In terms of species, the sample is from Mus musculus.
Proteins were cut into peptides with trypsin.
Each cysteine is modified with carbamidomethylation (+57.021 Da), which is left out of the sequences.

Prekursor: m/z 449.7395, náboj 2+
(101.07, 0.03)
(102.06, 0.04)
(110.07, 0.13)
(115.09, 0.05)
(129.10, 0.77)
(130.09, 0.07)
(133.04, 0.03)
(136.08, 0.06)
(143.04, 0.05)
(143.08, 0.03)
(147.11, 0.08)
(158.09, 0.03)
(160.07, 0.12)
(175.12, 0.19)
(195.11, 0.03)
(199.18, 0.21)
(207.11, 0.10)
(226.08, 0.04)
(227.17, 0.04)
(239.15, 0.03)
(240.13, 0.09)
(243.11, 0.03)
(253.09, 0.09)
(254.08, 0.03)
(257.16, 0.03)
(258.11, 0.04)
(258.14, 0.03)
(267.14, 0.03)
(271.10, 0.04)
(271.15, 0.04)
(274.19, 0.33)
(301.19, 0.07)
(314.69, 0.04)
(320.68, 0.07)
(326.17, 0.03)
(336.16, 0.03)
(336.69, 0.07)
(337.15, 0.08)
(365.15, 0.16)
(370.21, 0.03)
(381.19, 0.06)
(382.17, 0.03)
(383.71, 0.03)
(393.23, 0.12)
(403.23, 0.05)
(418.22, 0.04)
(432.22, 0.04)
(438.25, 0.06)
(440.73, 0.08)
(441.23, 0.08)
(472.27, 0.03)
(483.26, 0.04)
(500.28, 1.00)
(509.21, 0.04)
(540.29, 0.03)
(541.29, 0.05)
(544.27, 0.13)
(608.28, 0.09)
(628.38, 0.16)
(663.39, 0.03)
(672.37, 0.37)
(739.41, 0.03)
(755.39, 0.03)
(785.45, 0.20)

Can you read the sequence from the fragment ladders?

Neutral mass 897.464 Da (precursor m/z 449.7395, 2+).

The y series is read from the C-terminus and starts from water plus a proton (19.018):
y1 175.12: +156.10 = R
y2 274.19: +99.07 = V
y3 403.23: +129.04 = E
y4 500.28: +97.05 = P
y5 628.38: +128.10 = K
Remainder from the last y ion to MH+: 270.09 = residues not identified by this step

The b ladder begins at 1.007 (a proton) and is read from the N-terminus:
b1 143.04: +142.03 = N with the terminal +27.99
b2 271.10: +128.06 = Q

Matched to [Formyl]-NQKPEVR, 897.467 Da calc.

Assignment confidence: 90%
Peak labels: 175.12 is y1, 274.19 is y2, 403.23 is y3, 500.28 is y4, 628.38 is y5, 314.69 is y5++, 143.04 is b1, 271.10 is b2, 158.09 is y1-NH3, 257.16 is y2-NH3, 483.26 is y4-NH3, 739.41 is y6-NH3, 370.21 is y6-NH3++, 253.09 is b2-H2O, 254.08 is b2-NH3, 381.19 is b3-H2O, 382.17 is b3-NH3, 243.11 is a2, 440.73 is precursor-H2O++, 441.23 is precursor-NH3++, 326.17 is int(PEV), 101.07 is imm Q, 102.06 is imm E